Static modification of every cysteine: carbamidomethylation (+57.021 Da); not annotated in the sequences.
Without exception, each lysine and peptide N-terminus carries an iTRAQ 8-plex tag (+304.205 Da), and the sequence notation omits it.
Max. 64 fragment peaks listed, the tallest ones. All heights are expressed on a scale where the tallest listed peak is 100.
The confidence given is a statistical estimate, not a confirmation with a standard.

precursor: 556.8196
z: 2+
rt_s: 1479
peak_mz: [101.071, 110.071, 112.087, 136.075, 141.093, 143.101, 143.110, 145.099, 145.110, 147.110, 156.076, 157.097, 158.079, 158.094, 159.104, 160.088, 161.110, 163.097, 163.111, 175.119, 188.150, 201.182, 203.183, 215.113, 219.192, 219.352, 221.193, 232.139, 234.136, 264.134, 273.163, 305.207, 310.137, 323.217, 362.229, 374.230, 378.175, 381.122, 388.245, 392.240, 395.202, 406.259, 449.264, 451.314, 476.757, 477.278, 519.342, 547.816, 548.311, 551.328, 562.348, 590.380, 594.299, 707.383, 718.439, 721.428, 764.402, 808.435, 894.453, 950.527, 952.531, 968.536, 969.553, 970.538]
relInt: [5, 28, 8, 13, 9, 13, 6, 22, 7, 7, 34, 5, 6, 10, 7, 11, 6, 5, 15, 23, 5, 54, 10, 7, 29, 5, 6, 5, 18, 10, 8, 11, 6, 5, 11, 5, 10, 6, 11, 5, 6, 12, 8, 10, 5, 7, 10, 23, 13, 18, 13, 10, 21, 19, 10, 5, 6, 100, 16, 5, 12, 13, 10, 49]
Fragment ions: 175.119 -> y(1) +R, 232.139 -> y(2) +G, 395.202 -> y(3) +Y, 594.299 -> y(5) +AQ, 707.383 -> y(6) +I, 406.259 -> b(1) +T, 519.342 -> b(2) +I, 590.380 -> b(3) +A, 718.439 -> b(4) +Q, 158.094 -> y(1)-NH3, 215.113 -> y(2)-NH3, 378.175 -> y(3)-NH3, 547.816 -> p-H2O(2+), 548.311 -> p-NH3(2+), 101.071 -> imm Q, 112.087 -> imm R-NH3, 136.075 -> imm Y
Suggested sequence: TIAQYGR
Confidence in the match: confident, 99%
PTMs: only the fixed ones | Elemental formula: C42[13C]7H81N14[15N]O14 | Monoisotopic mass: 1111.6293 Da | Explained intensity: 24% | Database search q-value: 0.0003 | Precursor neutral mass: 1111.625 Da | Order not fixed by the main ion series: none

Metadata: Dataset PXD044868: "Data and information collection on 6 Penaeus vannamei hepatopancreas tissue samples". Sample source (organism): Penaeus vannamei. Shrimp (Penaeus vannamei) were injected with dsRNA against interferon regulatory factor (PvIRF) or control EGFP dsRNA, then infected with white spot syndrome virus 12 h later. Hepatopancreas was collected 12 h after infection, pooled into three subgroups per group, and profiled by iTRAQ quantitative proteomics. Conditions of this sample: material: hepatopancreas; treatment: white spot syndrome virus infection; time: 12 h post infection. Digested with trypsin. The data come from Q Exactive HF.